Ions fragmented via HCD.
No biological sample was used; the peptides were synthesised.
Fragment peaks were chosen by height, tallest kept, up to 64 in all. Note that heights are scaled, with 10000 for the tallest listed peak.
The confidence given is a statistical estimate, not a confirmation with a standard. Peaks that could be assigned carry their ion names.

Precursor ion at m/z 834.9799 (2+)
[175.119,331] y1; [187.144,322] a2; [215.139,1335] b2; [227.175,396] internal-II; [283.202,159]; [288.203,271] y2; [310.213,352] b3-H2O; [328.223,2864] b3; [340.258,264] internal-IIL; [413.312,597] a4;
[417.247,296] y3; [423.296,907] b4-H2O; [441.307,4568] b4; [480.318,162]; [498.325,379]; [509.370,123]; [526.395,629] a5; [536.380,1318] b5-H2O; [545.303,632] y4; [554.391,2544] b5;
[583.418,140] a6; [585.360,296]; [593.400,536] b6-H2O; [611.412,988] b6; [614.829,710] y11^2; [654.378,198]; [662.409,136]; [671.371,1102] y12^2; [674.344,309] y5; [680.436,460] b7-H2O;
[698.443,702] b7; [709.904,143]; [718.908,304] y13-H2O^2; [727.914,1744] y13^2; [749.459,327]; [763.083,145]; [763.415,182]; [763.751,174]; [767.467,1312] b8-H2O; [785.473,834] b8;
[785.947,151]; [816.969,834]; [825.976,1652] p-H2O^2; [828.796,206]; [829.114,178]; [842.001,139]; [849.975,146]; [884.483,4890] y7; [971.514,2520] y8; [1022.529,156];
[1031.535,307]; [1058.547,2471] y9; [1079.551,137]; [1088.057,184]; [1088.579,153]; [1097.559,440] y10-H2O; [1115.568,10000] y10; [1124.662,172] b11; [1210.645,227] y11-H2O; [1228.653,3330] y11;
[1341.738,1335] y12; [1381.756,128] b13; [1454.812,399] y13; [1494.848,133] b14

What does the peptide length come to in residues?
Residues: 15.

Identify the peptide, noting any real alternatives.
TIILLGSSPLEQEIR
Match confidence: firm
Lower-ranked matches: none close

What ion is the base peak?
m/z 1115.568 is identified as y10, representing the last 10 residues (GSSPLEQEIR), charge 1+.

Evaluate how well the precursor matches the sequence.
The theoretical value, m/z 834.9802, yields a relative error of -0.3 ppm.